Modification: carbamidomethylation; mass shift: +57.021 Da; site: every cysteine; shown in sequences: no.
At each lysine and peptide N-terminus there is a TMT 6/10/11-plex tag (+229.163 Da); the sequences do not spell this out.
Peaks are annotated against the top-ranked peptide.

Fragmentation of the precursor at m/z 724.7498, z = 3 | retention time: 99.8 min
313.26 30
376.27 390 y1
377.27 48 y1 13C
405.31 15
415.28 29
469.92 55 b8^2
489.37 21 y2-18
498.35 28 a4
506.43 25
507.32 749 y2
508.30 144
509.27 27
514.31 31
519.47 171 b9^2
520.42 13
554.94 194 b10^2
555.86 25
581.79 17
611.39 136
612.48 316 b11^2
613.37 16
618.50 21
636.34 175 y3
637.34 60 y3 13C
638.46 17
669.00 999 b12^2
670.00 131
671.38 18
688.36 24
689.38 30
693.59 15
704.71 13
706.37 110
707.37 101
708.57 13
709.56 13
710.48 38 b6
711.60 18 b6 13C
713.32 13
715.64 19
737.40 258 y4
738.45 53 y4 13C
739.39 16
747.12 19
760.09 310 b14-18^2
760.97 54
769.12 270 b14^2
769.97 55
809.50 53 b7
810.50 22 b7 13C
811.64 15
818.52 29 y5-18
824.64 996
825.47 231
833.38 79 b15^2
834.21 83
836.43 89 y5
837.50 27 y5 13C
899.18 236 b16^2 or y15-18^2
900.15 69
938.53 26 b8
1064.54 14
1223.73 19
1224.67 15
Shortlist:
1. GAPAALVEVADLVTEMK (confidence 99%)
Mods: only the fixed ones
Monoisotopic mass: 2171.2277 Da
From protein: Cob(I)yrinic acid a,c-diamide adenosyltransferase (Synpcc7942_0957, Q31PN2)
Protein's organism: Synechococcus elongatus

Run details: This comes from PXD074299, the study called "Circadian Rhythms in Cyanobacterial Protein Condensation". The analysed material came from Synechococcus elongatus PCC 7942 = FACHB-805. Pellet and supernatant proteins chloroform-methanol extracted, trypsin digested, TMT labelled and fractionated; nano C18 Reprosil column, 180 min ACN gradient, Orbitrap Fusion Lumos DDA top20 HCD. Sample details: strain: PCC 7942; time: dawn; extract: soluble supernatant fraction. Proteolysis: trypsin. Which instrument and fragmentation? Orbitrap Fusion Lumos and CID. MS2 resolution: low (0.5 m/z tolerance).